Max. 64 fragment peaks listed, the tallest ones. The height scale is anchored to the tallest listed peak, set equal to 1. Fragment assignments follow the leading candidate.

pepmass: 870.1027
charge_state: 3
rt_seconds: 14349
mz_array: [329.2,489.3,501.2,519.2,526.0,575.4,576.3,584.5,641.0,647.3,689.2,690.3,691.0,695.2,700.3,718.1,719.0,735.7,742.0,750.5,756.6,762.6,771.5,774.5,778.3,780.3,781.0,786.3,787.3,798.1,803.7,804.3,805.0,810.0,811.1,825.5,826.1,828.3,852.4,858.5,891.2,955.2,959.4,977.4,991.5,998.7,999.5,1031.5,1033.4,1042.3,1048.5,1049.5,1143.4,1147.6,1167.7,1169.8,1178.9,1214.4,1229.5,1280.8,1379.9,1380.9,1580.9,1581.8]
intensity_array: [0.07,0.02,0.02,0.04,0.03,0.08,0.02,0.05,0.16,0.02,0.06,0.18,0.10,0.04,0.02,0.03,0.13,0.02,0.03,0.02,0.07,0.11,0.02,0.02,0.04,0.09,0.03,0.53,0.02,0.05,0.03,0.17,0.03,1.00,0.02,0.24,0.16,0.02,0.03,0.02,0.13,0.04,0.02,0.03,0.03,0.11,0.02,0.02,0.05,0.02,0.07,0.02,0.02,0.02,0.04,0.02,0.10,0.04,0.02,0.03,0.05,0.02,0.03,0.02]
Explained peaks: b1+ = 329.2, b10++ = 641.0, b11++ = 690.3, y7+ = 700.3, b12++ = 719.0, b21+++ = 786.3, b22+++ = 810.0, b14++ = 825.5, y8+ = 828.3, b15++ = 891.2, b16++ = 955.2, y9+ = 959.4, b17++ = 998.7, b9+ = 1167.7, b21++ = 1178.9, y12+ = 1229.5, b10+ = 1280.8, b11+ = 1379.9, b11+ isotope = 1380.9
Top candidate: [TMT6plex]-VPPETIDSVIVGNVMQSSSDAAY (prob. 0.90)
Mass error: -3.0 ppm; Share of listed intensity explained: 60%; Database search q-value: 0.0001; Species: Rattus norvegicus; Precursor neutral mass: 2607.286 Da; Termini: one end was not made by the enzyme

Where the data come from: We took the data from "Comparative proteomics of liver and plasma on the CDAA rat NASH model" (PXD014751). The sample derives from Rattus norvegicus. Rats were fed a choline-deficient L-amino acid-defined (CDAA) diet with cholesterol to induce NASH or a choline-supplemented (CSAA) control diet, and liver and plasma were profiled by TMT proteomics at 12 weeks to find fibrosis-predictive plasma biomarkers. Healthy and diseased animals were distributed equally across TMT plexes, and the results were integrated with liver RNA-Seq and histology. Liver homogenised, or plasma depleted of six abundant proteins; SDS denaturation, TCEP/iodoacetamide, acetone precipitation, trypsin/LysC digest, TMT labelling, high-pH reversed-phase fractionation into 8 fractions; nanoLC C18 75 cm, Orbitrap Fusion Lumos SPS-MS3. The sample: strain: Han Wistar (RjHan:WI); time: 12 weeks on diet; diet: CDAA and CSAA animals mixed in one TMT plex. enzyme=trypsin. Spectra were recorded on Orbitrap Fusion Lumos using CID fragmentation. MS2 resolution: low (0.5 m/z tolerance).